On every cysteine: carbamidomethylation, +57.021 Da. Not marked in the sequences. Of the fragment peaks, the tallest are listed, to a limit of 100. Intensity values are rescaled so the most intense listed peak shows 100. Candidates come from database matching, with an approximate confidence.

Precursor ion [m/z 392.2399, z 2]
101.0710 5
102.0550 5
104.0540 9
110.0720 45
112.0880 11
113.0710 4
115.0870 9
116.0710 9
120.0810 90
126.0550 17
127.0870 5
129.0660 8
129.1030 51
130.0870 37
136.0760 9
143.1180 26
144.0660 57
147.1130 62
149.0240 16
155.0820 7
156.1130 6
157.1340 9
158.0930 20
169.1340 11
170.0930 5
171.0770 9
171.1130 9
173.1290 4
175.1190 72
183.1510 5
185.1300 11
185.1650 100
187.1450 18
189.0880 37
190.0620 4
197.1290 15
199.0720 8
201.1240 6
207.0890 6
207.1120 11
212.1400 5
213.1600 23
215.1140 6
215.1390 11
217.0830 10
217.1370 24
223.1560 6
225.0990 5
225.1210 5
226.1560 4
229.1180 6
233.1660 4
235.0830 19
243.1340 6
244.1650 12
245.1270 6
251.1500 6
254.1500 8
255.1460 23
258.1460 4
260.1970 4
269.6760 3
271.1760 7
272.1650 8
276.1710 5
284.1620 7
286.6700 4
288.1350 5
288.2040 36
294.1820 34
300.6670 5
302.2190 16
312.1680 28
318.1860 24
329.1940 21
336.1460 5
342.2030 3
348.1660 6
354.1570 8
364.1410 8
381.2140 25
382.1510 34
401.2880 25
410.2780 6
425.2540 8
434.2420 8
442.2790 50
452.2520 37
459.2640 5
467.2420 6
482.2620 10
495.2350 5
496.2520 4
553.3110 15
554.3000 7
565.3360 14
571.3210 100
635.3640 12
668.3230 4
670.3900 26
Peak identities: 175.1190: y1 +R, 329.1940: y3 +GP, 442.2790: y4 +L, 571.3210: y5 +E, 670.3900: y6 +V, 213.1600: b2 +LV, 342.2030: b3 +E, 158.0930: y1-17, 255.1460: y2-17, 312.1680: y3-17, 425.2540: y4-17, 553.3110: y5-18, 554.3000: y5-17, 185.1650: a2, 102.0550: immonium E, 112.0880: immonium R-17
Possible peptides:
* LVELGPR (0.50)
* LVEIGPR (0.50)
These differ only by I and L, which have the same mass.

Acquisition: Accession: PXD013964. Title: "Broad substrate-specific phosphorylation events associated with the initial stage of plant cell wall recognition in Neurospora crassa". The sample was sourced from Neurospora crassa. Recorded for this sample: strain: FGSC 2489; genotype: wild type; medium: Vogel's salts, pre-grown on 2% sucrose; treatment: cellobiose; dose: 0.5%; time: 2 minute. The digestion used trypsin. Data were collected on Q Exactive.